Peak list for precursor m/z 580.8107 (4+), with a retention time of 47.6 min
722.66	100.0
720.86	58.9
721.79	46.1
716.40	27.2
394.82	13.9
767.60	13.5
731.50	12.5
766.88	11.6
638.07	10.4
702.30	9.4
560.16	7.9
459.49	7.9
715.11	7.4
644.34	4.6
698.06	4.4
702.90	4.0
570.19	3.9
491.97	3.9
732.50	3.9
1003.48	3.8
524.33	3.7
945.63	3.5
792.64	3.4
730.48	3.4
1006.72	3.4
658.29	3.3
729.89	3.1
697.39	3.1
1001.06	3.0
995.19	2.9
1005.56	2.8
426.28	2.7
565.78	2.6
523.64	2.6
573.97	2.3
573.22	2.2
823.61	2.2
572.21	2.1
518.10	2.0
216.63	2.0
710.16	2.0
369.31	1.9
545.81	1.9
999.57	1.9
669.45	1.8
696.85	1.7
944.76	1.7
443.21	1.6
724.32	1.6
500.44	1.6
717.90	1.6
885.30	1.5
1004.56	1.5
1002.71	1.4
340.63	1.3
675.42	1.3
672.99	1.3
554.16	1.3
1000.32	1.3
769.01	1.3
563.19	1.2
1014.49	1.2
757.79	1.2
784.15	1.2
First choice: (tmtpro)-K(tmtpro)NMYEEEINETRR
Posterior probability: 0.99
Elemental formula: C86[13C]14H164N24[15N]4O32S | Calculated mass: 2319.2138 Da | Precursor mass error: -0.1 ppm | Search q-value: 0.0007 | Protein match: Lamin-B1 (Lmnb1, P14733) | Organism: Mus musculus
Ion assignments:
394.82	y6(2+)
459.49	y7(2+)
792.64	y12(2+)
426.28	b2(2+)
491.97	b3(2+)
638.07	b5(2+)
702.30	b6(2+)
766.88	b7(2+)
716.40	b12(3+)
658.29	y5-NH3

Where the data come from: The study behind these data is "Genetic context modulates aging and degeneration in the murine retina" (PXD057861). Material from Mus musculus was analysed. Experimental condition: material: retina; mixed conditions: nine mouse strains at 4, 12 and 18 months, both sexes, plus pooled carrier channel. Digestion enzyme: trypsin. Peptides were fragmented with CID and the spectra were recorded on Orbitrap Eclipse. Fragment tolerance: 0.5 m/z.